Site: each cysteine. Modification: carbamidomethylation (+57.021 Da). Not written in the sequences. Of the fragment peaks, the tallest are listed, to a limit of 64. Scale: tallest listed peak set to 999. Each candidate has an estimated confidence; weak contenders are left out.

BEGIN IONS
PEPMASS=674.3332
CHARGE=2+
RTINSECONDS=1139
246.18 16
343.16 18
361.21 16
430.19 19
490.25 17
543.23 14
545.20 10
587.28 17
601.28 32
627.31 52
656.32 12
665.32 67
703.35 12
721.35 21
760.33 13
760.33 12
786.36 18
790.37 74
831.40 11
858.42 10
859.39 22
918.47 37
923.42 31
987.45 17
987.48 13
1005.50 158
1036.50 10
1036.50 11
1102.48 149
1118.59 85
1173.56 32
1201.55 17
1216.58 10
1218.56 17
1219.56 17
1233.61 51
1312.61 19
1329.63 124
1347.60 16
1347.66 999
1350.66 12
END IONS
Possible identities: {"NDISKYHEDVK": 0.99}
Mods: none | Theoretical neutral mass: 1346.6466 Da | Error: +3.9 ppm | Explained intensity: 84% | Backbone bonds with an ion: 10 of 10 | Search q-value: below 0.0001 | Precursor neutral mass: 1346.652 Da
Labelled peaks: 246.18 y2 | 361.21 y3 | 490.25 y4 | 627.31 y5 | 790.37 y6 | 918.47 y7 | 1005.50 y8 | 1118.59 y9 | 1233.61 y10 | 343.16 b3 | 430.19 b4 | 721.35 b6 | 858.42 b7 | 987.45 b8 | 1102.48 b9 | 1201.55 b10 | 601.28 b10 2+ | 987.48 y8-H2O | 1216.58 y10-NH3 | 703.35 b6-H2O | 543.23 b9-NH3 2+ | 1173.56 a10 | 665.32 precursor-H2O 2+ | 1347.66 precursor | 545.20 int. YHED

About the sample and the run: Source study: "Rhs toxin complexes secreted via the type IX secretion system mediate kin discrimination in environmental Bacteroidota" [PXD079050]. The material is from Chryseobacterium nematophagum. The sample: material: culture supernatant (secreted proteins); time: overnight culture; extract: TCA precipitation. The proteins were cleaved with trypsin. Recorded on timsTOF HT.